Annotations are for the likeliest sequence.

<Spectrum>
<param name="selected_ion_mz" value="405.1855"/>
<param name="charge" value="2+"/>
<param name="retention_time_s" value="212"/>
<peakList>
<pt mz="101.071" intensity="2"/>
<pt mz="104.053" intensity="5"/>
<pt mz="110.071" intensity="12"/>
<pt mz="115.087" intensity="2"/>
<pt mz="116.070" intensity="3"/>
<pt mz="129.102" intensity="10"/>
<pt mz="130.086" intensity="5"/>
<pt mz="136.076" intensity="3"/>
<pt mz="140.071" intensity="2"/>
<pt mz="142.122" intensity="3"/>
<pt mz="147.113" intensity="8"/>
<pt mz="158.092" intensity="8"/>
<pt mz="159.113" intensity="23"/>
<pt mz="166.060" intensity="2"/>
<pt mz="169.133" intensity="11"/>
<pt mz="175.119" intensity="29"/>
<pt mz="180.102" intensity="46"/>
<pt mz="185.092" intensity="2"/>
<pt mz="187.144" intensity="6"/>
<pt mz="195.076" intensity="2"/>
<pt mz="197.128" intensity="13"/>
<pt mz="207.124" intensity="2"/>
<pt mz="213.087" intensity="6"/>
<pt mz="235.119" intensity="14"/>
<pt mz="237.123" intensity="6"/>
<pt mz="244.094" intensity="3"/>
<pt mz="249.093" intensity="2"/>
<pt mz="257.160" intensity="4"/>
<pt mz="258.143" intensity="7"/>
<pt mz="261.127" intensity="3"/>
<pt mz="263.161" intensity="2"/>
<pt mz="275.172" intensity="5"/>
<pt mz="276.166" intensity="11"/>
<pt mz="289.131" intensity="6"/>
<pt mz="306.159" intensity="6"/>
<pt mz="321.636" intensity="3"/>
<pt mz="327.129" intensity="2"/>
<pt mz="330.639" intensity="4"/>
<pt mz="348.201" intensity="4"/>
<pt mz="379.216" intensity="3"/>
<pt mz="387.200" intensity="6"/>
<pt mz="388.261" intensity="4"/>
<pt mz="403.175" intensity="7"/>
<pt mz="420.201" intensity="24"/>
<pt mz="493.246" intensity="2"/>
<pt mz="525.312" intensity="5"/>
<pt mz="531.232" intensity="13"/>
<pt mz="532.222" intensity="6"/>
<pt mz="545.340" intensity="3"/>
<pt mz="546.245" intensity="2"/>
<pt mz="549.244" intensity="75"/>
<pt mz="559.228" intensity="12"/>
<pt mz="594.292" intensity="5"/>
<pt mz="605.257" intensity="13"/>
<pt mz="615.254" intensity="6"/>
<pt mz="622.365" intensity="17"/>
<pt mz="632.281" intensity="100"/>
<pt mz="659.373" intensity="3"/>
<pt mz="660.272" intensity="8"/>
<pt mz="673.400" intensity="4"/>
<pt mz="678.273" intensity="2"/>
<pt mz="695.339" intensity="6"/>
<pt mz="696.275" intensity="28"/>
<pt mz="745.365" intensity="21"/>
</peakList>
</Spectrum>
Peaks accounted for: [(175.119, "y1 +R"), (306.159, "y2 +M"), (420.201, "y4 +GG"), (549.244, "y5 +E"), (261.127, "b2 +M[Oxidation]L"), (158.092, "y1-NH3"), (289.131, "y2-NH3"), (403.175, "y4-NH3"), (531.232, "y5-H2O"), (532.222, "y5-NH3"), (197.128, "b2-CH4SO"), (244.094, "EGG internal"), (104.053, "imm M")]
Best candidate: M[Oxidation]LEGGMR
ID confidence: fairly high
Elemental formula: C31H56N10O11S2; Explained intensity: 30%; Backbone bonds with an ion: 4 of 6; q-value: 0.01; Measured neutral mass: 808.356 Da; Stretches of unproven order: M1-L2

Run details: Enzyme: trypsin. Tandem mass spectra were obtained on Orbitrap Fusion Lumos.